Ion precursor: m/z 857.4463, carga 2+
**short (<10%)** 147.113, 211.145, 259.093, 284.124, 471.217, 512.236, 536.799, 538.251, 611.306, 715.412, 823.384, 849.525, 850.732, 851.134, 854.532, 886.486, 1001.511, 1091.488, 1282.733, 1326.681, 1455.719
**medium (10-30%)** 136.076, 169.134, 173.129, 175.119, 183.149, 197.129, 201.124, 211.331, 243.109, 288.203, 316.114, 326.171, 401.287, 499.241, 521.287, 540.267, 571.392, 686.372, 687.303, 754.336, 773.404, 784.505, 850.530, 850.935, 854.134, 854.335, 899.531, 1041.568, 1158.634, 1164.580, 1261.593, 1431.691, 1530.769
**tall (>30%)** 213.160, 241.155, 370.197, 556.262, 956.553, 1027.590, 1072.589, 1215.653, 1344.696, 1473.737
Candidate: [+26.0157]-TLEEGMAGDNVGLLLR
How sure: very likely
Other candidates: none
Modified residues: an acetaldehyde adduct on the N-terminus | Monoisotopic mass: 1712.8767 Da | Mass error: +0.8 ppm | Intensity explained: 61% | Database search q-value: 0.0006 | From protein: Elongation factor Tu (tuf, P74227) | Location: 265-280 | Precursor neutral mass: 1712.878 Da
Peak labels: 175.119 = y1 | 288.203 = y2 | 401.287 = y3 | 571.392 = y5 | 784.505 = y7 | 899.531 = y8 | 956.553 = y9 | 1027.590 = y10 | 1158.634 = y11 | 1215.653 = y12 | 1344.696 = y13 | 1473.737 = y14 | 241.155 = b2 | 370.197 = b3 | 499.241 = b4 | 556.262 = b5 | 687.303 = b6 | 1326.681 = y13-H2O | 1455.719 = y14-H2O | 538.251 = b5-H2O | 213.160 = a2 | 259.093 = internal-EE | 316.114 = internal-EEG

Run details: Sample source (organism): Synechocystis sp. PCC 6803 substr. GT-I. Sample conditions: strain: PCC 6803 substrain GT-I; material: cells; medium: BG-11; setting: turbidostat photobioreactor, artificial day-night light regime, 7% CO2. The proteins had been digested by trypsin. Instrument: Q Exactive HF (fragmentation by HCD).